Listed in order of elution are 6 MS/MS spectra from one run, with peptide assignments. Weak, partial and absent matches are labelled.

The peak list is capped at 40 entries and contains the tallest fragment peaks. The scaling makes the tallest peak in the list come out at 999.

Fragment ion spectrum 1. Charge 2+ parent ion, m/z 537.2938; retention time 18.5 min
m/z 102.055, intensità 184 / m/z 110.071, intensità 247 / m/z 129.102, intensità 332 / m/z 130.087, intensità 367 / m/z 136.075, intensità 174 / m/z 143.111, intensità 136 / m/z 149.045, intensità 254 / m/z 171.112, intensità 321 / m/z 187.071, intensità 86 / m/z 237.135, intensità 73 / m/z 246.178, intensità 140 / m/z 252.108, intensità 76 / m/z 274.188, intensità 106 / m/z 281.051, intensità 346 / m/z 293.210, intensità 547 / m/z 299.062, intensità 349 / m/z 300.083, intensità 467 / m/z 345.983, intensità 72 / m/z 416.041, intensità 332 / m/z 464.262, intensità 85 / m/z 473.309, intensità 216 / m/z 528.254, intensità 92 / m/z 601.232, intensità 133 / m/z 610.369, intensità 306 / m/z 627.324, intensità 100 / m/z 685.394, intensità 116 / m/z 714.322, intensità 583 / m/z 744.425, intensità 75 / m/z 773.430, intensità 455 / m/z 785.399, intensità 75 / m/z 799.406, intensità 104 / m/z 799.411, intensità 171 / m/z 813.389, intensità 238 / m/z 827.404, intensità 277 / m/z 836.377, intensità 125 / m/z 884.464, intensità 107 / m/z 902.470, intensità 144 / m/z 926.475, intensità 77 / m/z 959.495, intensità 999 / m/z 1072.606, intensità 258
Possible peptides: {"LGEYHNLVK at M+1": "99%"}
Molecular formula: C49H77N13O14
Theoretical neutral mass: 1071.5713 Da
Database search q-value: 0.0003
Order taken from the database: none
Peak annotations:
m/z 102.055, intensità 184 <immonium E> / m/z 110.071, intensità 247 <immonium H> / m/z 129.102, intensità 332 <y1-18> / m/z 130.087, intensità 367 <y1-17> / m/z 136.075, intensità 174 <immonium Y> / m/z 143.111, intensità 136 <?> / m/z 149.045, intensità 254 <?> / m/z 171.112, intensità 321 <b2> / m/z 187.071, intensità 86 <GE internal> / m/z 237.135, intensità 73 <?> / m/z 246.178, intensità 140 <y2> / m/z 252.108, intensità 76 <HN internal> / m/z 274.188, intensità 106 <?> / m/z 281.051, intensità 346 <?> / m/z 293.210, intensità 547 <?> / m/z 299.062, intensità 349 <?> / m/z 300.083, intensità 467 <?> / m/z 345.983, intensità 72 <?> / m/z 416.041, intensità 332 <?> / m/z 464.262, intensità 85 <HNLV internal> / m/z 473.309, intensità 216 <y4> / m/z 528.254, intensità 92 <YHNL internal> / m/z 601.232, intensità 133 <?> / m/z 610.369, intensità 306 <y5> / m/z 627.324, intensità 100 <?> / m/z 685.394, intensità 116 <?> / m/z 714.322, intensità 583 <b6> / m/z 744.425, intensità 75 <?> / m/z 773.430, intensità 455 <y6> / m/z 785.399, intensità 75 <?> / m/z 799.406, intensità 104 <?> / m/z 799.411, intensità 171 <a7> / m/z 813.389, intensità 238 <?> / m/z 827.404, intensità 277 <b7> / m/z 836.377, intensità 125 <?> / m/z 884.464, intensità 107 <y7-18> / m/z 902.470, intensità 144 <y7> / m/z 926.475, intensità 77 <b8> / m/z 959.495, intensità 999 <y8> / m/z 1072.606, intensità 258 <?>

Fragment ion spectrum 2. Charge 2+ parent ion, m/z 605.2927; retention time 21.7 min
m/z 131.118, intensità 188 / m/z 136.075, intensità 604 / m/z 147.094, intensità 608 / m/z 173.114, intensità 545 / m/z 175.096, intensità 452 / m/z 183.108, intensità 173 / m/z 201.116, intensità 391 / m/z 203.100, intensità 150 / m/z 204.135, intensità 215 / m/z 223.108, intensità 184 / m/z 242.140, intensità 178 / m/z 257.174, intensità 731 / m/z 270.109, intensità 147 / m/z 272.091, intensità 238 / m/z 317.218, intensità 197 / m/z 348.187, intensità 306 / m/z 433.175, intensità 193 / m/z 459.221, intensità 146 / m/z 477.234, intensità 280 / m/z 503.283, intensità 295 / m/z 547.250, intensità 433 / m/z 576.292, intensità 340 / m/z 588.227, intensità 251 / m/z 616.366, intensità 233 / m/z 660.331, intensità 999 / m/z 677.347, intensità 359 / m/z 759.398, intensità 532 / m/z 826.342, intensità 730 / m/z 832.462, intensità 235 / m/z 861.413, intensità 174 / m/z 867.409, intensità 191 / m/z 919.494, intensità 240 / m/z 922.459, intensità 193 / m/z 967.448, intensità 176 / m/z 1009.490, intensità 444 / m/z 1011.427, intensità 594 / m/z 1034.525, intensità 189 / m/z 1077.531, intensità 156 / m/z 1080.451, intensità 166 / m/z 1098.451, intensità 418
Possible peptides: {"EASYVIQEDR": "99%"}
Molecular formula: C51H80N14O20
Theoretical neutral mass: 1208.5673 Da
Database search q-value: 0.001
Termini: one end was not made by the enzyme
Order taken from the database: E1-A2, Q7-R10
Peak annotations:
m/z 131.118, intensità 188 <?> / m/z 136.075, intensità 604 <immonium Y> / m/z 147.094, intensità 608 <?> / m/z 173.114, intensità 545 <?> / m/z 175.096, intensità 452 <?> / m/z 183.108, intensità 173 <?> / m/z 201.116, intensità 391 <?> / m/z 203.100, intensità 150 <?> / m/z 204.135, intensità 215 <?> / m/z 223.108, intensità 184 <?> / m/z 242.140, intensità 178 <?> / m/z 257.174, intensità 731 <?> / m/z 270.109, intensità 147 <b3-18> / m/z 272.091, intensità 238 <?> / m/z 317.218, intensità 197 <?> / m/z 348.187, intensità 306 <?> / m/z 433.175, intensità 193 <b4-18> / m/z 459.221, intensità 146 <?> / m/z 477.234, intensità 280 <?> / m/z 503.283, intensità 295 <?> / m/z 547.250, intensità 433 <y4> / m/z 576.292, intensità 340 <?> / m/z 588.227, intensità 251 <?> / m/z 616.366, intensità 233 <?> / m/z 660.331, intensità 999 <y5> / m/z 677.347, intensità 359 <?> / m/z 759.398, intensità 532 <y6> / m/z 826.342, intensità 730 <?> / m/z 832.462, intensità 235 <?> / m/z 861.413, intensità 174 <?> / m/z 867.409, intensità 191 <?> / m/z 919.494, intensità 240 <?> / m/z 922.459, intensità 193 <y7> / m/z 967.448, intensità 176 <?> / m/z 1009.490, intensità 444 <y8> / m/z 1011.427, intensità 594 <?> / m/z 1034.525, intensità 189 <?> / m/z 1077.531, intensità 156 <?> / m/z 1080.451, intensità 166 <?> / m/z 1098.451, intensità 418 <?>

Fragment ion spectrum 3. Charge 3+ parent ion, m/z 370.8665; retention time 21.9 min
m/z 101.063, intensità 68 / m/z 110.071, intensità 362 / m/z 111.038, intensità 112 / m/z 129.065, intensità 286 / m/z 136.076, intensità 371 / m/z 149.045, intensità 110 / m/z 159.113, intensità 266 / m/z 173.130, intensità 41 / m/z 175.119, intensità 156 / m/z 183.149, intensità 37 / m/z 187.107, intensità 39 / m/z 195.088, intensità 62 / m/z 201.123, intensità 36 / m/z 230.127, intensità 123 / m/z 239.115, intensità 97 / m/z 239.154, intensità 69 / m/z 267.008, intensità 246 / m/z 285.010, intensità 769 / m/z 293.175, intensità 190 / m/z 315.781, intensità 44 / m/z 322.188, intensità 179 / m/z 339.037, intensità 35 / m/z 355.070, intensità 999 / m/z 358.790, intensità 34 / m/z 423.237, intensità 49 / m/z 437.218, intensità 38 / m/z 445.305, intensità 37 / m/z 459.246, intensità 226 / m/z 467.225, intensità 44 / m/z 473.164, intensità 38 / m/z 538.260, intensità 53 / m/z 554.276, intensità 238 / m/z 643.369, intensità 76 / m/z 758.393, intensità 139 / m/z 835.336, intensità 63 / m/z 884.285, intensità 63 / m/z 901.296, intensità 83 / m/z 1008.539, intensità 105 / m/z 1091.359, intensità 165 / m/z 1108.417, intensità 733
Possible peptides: {"THIDAIHFR at M+1": "99%"}
Molecular formula: C50H76N16O13
Theoretical neutral mass: 1108.5778 Da
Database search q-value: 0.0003
Order taken from the database: none
Peak annotations:
m/z 101.063, intensità 68 <?> / m/z 110.071, intensità 362 <immonium H> / m/z 111.038, intensità 112 <?> / m/z 129.065, intensità 286 <?> / m/z 136.076, intensità 371 <?> / m/z 149.045, intensità 110 <?> / m/z 159.113, intensità 266 <?> / m/z 173.130, intensità 41 <?> / m/z 175.119, intensità 156 <y1> / m/z 183.149, intensità 37 <?> / m/z 187.107, intensità 39 <?> / m/z 195.088, intensità 62 <?> / m/z 201.123, intensità 36 <?> / m/z 230.127, intensità 123 <y3^2+> / m/z 239.115, intensità 97 <b2> / m/z 239.154, intensità 69 <?> / m/z 267.008, intensità 246 <?> / m/z 285.010, intensità 769 <?> / m/z 293.175, intensità 190 <?> / m/z 315.781, intensità 44 <?> / m/z 322.188, intensità 179 <y2> / m/z 339.037, intensità 35 <?> / m/z 355.070, intensità 999 <?> / m/z 358.790, intensità 34 <?> / m/z 423.237, intensità 49 <?> / m/z 437.218, intensità 38 <HIDA internal> / m/z 445.305, intensità 37 <?> / m/z 459.246, intensità 226 <y3> / m/z 467.225, intensità 44 <b4> / m/z 473.164, intensità 38 <?> / m/z 538.260, intensità 53 <b5> / m/z 554.276, intensità 238 <?> / m/z 643.369, intensità 76 <y5> / m/z 758.393, intensità 139 <y6> / m/z 835.336, intensità 63 <?> / m/z 884.285, intensità 63 <?> / m/z 901.296, intensità 83 <?> / m/z 1008.539, intensità 105 <y8> / m/z 1091.359, intensità 165 <?> / m/z 1108.417, intensità 733 <?>

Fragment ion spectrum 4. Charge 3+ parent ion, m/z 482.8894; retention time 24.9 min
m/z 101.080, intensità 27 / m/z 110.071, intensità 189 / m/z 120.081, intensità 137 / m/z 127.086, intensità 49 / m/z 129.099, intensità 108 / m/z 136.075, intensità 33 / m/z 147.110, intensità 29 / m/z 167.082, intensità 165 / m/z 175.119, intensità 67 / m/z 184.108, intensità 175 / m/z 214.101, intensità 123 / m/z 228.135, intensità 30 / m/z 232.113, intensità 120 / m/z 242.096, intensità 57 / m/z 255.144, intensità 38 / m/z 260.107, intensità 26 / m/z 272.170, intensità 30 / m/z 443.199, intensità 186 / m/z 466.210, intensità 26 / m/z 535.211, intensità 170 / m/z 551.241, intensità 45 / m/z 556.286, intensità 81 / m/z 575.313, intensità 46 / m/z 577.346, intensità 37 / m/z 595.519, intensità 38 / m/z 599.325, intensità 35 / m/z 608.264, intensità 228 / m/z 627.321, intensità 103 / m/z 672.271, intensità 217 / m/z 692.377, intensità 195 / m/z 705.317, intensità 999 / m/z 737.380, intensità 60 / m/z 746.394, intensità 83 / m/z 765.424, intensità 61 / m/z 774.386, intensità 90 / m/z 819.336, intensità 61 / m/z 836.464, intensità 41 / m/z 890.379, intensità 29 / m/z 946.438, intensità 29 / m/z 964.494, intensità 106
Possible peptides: {"RGNDIAFHC(+45.99)NPR at M+1": "99%"}
Molecular formula: C59H92N22O17S2
Theoretical neutral mass: 1444.6452 Da
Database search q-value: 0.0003
Order taken from the database: R1-D4, C9-N10
Peak annotations:
m/z 101.080, intensità 27 <?> / m/z 110.071, intensità 189 <immonium H> / m/z 120.081, intensità 137 <immonium F> / m/z 127.086, intensità 49 <?> / m/z 129.099, intensità 108 <?> / m/z 136.075, intensità 33 <?> / m/z 147.110, intensità 29 <?> / m/z 167.082, intensità 165 <?> / m/z 175.119, intensità 67 <y1> / m/z 184.108, intensità 175 <?> / m/z 214.101, intensità 123 <?> / m/z 228.135, intensità 30 <?> / m/z 232.113, intensità 120 <?> / m/z 242.096, intensità 57 <?> / m/z 255.144, intensità 38 <y2-17> / m/z 260.107, intensità 26 <?> / m/z 272.170, intensità 30 <y2> / m/z 443.199, intensità 186 <b4> / m/z 466.210, intensità 26 <?> / m/z 535.211, intensità 170 <y4> / m/z 551.241, intensità 45 <y9-17^2+> / m/z 556.286, intensità 81 <b5> / m/z 575.313, intensità 46 <?> / m/z 577.346, intensità 37 <?> / m/z 595.519, intensità 38 <?> / m/z 599.325, intensità 35 <a6> / m/z 608.264, intensità 228 <y10-17^2+> / m/z 627.321, intensità 103 <b6> / m/z 672.271, intensità 217 <y5> / m/z 692.377, intensità 195 <?> / m/z 705.317, intensità 999 <?> / m/z 737.380, intensità 60 <?> / m/z 746.394, intensità 83 <a7> / m/z 765.424, intensità 61 <?> / m/z 774.386, intensità 90 <b7> / m/z 819.336, intensità 61 <y6> / m/z 836.464, intensità 41 <?> / m/z 890.379, intensità 29 <y7> / m/z 946.438, intensità 29 <?> / m/z 964.494, intensità 106 <?>

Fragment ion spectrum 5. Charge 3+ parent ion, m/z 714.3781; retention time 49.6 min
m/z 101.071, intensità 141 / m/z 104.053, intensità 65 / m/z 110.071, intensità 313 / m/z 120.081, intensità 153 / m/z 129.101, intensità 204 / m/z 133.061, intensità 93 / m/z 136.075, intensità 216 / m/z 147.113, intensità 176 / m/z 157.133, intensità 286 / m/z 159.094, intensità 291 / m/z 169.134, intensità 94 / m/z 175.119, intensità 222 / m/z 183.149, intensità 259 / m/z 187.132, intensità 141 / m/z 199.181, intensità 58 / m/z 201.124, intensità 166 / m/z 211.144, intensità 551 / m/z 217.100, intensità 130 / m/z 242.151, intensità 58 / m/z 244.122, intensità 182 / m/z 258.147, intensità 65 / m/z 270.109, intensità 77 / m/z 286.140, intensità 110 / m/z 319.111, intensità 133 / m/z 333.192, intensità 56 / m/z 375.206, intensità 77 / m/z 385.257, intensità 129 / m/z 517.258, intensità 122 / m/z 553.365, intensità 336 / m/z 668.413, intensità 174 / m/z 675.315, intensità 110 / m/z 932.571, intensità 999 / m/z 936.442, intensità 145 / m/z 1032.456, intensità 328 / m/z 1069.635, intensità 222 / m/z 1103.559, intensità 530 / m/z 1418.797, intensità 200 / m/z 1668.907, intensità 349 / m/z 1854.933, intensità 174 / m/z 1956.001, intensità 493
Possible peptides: {"IATDASYTTFHPLSHLPLR at M+1": "90%"}
Molecular formula: C98H150N26O28
Theoretical neutral mass: 2139.1113 Da
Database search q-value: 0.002
Order taken from the database: I1-A2, D4-A5, S6-Y7, T8-F10, P12-L16, P17-L18
Peak annotations:
m/z 101.071, intensità 141 <?> / m/z 104.053, intensità 65 <?> / m/z 110.071, intensità 313 <immonium H> / m/z 120.081, intensità 153 <immonium F> / m/z 129.101, intensità 204 <?> / m/z 133.061, intensità 93 <?> / m/z 136.075, intensità 216 <immonium Y> / m/z 147.113, intensità 176 <?> / m/z 157.133, intensità 286 <a2> / m/z 159.094, intensità 291 <?> / m/z 169.134, intensità 94 <?> / m/z 175.119, intensità 222 <y1> / m/z 183.149, intensità 259 <PL-28 internal> / m/z 187.132, intensità 141 <?> / m/z 199.181, intensità 58 <?> / m/z 201.124, intensità 166 <LS internal> / m/z 211.144, intensità 551 <PL internal> / m/z 217.100, intensità 130 <?> / m/z 242.151, intensità 58 <?> / m/z 244.122, intensità 182 <?> / m/z 258.147, intensità 65 <?> / m/z 270.109, intensità 77 <?> / m/z 286.140, intensità 110 <?> / m/z 319.111, intensità 133 <?> / m/z 333.192, intensità 56 <?> / m/z 375.206, intensità 77 <?> / m/z 385.257, intensità 129 <y3> / m/z 517.258, intensità 122 <?> / m/z 553.365, intensità 336 <?> / m/z 668.413, intensità 174 <?> / m/z 675.315, intensità 110 <?> / m/z 932.571, intensità 999 <y8> / m/z 936.442, intensità 145 <?> / m/z 1032.456, intensità 328 <?> / m/z 1069.635, intensità 222 <y9> / m/z 1103.559, intensità 530 <?> / m/z 1418.797, intensità 200 <y12> / m/z 1668.907, intensità 349 <y14> / m/z 1854.933, intensità 174 <y16> / m/z 1956.001, intensità 493 <y17>

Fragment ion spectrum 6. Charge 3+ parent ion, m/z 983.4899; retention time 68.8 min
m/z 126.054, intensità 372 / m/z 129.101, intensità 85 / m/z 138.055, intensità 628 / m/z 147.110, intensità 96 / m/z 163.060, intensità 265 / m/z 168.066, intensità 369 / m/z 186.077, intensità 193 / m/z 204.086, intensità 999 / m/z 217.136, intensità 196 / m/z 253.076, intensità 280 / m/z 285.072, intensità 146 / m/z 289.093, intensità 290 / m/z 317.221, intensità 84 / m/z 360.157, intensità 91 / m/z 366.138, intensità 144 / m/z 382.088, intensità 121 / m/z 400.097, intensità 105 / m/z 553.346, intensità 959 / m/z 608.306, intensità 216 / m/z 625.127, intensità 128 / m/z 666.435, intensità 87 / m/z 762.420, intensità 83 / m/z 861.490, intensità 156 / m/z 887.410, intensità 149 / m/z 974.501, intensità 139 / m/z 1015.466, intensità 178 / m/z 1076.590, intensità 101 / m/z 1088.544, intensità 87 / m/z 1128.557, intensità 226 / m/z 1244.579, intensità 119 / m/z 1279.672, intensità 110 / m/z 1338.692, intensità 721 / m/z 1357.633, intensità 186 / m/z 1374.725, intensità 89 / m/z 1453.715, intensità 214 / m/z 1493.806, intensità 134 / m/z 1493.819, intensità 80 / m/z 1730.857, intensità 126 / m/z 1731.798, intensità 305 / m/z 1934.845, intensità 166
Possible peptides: {"VTLEYRPVIDTSLNEEDC(+45.99)SAIPPAIR at M+1": "55%", "other": "45%"}
Peak annotations:
m/z 126.054, intensità 372 <?> / m/z 129.101, intensità 85 <?> / m/z 138.055, intensità 628 <?> / m/z 147.110, intensità 96 <?> / m/z 163.060, intensità 265 <?> / m/z 168.066, intensità 369 <?> / m/z 186.077, intensità 193 <?> / m/z 204.086, intensità 999 <?> / m/z 217.136, intensità 196 <?> / m/z 253.076, intensità 280 <?> / m/z 285.072, intensità 146 <?> / m/z 289.093, intensità 290 <?> / m/z 317.221, intensità 84 <?> / m/z 360.157, intensità 91 <?> / m/z 366.138, intensità 144 <?> / m/z 382.088, intensità 121 <?> / m/z 400.097, intensità 105 <?> / m/z 553.346, intensità 959 <y5> / m/z 608.306, intensità 216 <?> / m/z 625.127, intensità 128 <?> / m/z 666.435, intensità 87 <y6> / m/z 762.420, intensità 83 <b6> / m/z 861.490, intensità 156 <?> / m/z 887.410, intensità 149 <?> / m/z 974.501, intensità 139 <?> / m/z 1015.466, intensità 178 <?> / m/z 1076.590, intensità 101 <?> / m/z 1088.544, intensità 87 <y10> / m/z 1128.557, intensità 226 <?> / m/z 1244.579, intensità 119 <y22-17^2+> / m/z 1279.672, intensità 110 <?> / m/z 1338.692, intensità 721 <?> / m/z 1357.633, intensità 186 <?> / m/z 1374.725, intensità 89 <b12> / m/z 1453.715, intensità 214 <?> / m/z 1493.806, intensità 134 <?> / m/z 1493.819, intensità 80 <?> / m/z 1730.857, intensità 126 <?> / m/z 1731.798, intensità 305 <?> / m/z 1934.845, intensità 166 <?>

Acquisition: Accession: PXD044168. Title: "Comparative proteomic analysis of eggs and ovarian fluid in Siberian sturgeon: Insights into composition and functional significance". The sample was sourced from Acipenser baerii. Protein cleavage by trypsin. Mass spectrometer used: Orbitrap Exploris 480.